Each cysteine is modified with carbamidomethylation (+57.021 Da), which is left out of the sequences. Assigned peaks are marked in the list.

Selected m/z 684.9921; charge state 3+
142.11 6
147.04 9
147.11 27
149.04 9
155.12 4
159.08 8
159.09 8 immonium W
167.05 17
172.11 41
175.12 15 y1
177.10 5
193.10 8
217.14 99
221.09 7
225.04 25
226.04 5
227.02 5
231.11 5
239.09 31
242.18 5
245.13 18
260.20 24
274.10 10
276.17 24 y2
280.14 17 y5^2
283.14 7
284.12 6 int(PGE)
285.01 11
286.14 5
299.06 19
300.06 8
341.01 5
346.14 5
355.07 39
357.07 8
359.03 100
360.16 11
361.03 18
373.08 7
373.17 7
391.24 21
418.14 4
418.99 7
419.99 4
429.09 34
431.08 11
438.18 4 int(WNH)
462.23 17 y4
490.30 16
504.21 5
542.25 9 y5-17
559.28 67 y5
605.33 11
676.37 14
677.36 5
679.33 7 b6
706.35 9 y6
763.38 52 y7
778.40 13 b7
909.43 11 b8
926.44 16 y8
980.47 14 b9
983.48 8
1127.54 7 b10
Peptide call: AGIWNHVMAFYGFPGETR (prob. 99%)
Modified residues: none
Formula: C96H133N25O24S
Precursor mass error: -6.4 ppm
Matched intensity: 28%
Cleavages seen: 11 of 17
Protein: Radical SAM core domain-containing protein (NITMOv2_1729, A0A0K2GBA0)
Organism: Nitrospira moscoviensis
Neutral mass: 2051.954 Da
Order taken from the database: A1-H6, G15-E16

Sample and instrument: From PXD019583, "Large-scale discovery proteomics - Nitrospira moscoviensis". Taxon: Nitrospira moscoviensis. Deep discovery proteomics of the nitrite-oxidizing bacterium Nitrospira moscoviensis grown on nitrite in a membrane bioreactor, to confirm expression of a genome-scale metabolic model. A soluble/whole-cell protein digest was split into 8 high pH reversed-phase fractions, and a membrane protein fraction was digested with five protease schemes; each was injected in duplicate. Experimental condition: run type: fraction series; strain: M-1; genome: NZ_CP011801.1; material: cells; medium: NOB mineral salts medium with nitrite; setting: membrane bioreactor, steady state; extract: soluble protein fraction, high pH reversed-phase fractionated; fraction: high pH fraction 8. Peptides were generated by digestion with trypsin. The instrument used was Q Exactive.